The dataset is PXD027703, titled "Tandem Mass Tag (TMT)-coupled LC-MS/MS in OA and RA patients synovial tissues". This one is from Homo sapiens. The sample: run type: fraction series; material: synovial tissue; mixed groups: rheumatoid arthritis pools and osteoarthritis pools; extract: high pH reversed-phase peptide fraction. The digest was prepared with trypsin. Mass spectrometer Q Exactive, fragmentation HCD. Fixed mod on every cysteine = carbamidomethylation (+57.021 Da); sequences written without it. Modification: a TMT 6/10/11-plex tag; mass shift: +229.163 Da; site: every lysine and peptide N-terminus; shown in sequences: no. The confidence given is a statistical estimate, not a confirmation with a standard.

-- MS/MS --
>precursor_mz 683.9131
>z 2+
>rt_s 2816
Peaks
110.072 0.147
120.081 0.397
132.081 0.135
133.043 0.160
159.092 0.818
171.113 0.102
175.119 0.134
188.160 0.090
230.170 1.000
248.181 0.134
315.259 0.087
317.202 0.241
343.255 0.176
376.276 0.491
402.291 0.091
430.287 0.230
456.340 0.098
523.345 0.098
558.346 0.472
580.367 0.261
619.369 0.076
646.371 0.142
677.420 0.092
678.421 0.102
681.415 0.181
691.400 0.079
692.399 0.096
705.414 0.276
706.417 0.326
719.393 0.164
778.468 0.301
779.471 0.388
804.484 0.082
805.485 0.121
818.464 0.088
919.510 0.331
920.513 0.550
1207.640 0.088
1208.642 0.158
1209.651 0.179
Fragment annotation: 376.276 (y1), 343.255 (b1), 456.340 (b2), 315.259 (a1), 120.081 (immonium F), 159.092 (immonium W), 230.170 (cleaved tag)
Peptide matches: {"LIWFSDK": 0.55, "IGMMRTAK as its M+1 isotope": 0.15}
More than one sequence is compatible with the scan.
Neutral mass: 1365.812 Da